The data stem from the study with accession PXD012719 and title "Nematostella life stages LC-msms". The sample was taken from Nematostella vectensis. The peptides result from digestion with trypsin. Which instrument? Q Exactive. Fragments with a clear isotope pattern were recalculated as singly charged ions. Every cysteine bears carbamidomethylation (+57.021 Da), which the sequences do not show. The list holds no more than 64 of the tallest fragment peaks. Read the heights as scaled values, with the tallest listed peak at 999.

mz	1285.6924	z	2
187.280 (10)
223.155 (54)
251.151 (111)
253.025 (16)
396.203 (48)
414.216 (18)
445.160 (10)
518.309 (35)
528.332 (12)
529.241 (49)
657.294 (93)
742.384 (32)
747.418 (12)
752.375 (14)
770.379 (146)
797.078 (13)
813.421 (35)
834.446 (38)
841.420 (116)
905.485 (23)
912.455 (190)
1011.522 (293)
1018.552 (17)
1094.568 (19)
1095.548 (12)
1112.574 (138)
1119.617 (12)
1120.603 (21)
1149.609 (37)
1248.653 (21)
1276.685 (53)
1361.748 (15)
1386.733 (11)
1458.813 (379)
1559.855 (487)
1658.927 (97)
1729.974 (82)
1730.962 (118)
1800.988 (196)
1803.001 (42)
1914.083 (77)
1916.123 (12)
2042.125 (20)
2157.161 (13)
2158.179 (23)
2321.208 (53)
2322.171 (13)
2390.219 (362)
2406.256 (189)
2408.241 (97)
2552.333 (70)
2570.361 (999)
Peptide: HLYDQLAAVTPIVMALSAGTPVFR, 99%
Formula: C118H188N30O32S | Calculated mass: 2569.3727 Da | Precursor error: -0.9 ppm | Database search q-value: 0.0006 | Measured neutral mass: 2569.370 Da
Fragment annotation:
187.280 (10) <unknown>
223.155 (54) <a(2)>
251.151 (111) <b(2)>
253.025 (16) <unknown>
396.203 (48) <b(3)-H2O>
414.216 (18) <b(3)>
445.160 (10) <unknown>
518.309 (35) <y(4)>
528.332 (12) <unknown>
529.241 (49) <b(4)>
657.294 (93) <b(5)>
742.384 (32) <a(6)>
747.418 (12) <y(7)>
752.375 (14) <b(6)-H2O>
770.379 (146) <b(6)>
797.078 (13) <unknown>
813.421 (35) <a(7)>
834.446 (38) <y(8)>
841.420 (116) <b(7)>
905.485 (23) <unknown>
912.455 (190) <b(8)>
1011.522 (293) <b(9)>
1018.552 (17) <y(10)>
1094.568 (19) <b(10)-H2O>
1095.548 (12) <b(10)-NH3>
1112.574 (138) <b(10)>
1119.617 (12) <unknown>
1120.603 (21) <unknown>
1149.609 (37) <y(11)>
1248.653 (21) <y(12)>
1276.685 (53) <p-H2O²⁺>
1361.748 (15) <y(13)>
1386.733 (11) <unknown>
1458.813 (379) <y(14)>
1559.855 (487) <y(15)>
1658.927 (97) <y(16)>
1729.974 (82) <y(17)>
1730.962 (118) <unknown>
1800.988 (196) <y(18)>
1803.001 (42) <unknown>
1914.083 (77) <y(19)>
1916.123 (12) <unknown>
2042.125 (20) <y(20)>
2157.161 (13) <y(21)>
2158.179 (23) <y(21) 13C>
2321.208 (53) <unknown>
2322.171 (13) <unknown>
2390.219 (362) <unknown>
2406.256 (189) <unknown>
2408.241 (97) <unknown>
2552.333 (70) <unknown>
2570.361 (999) <p>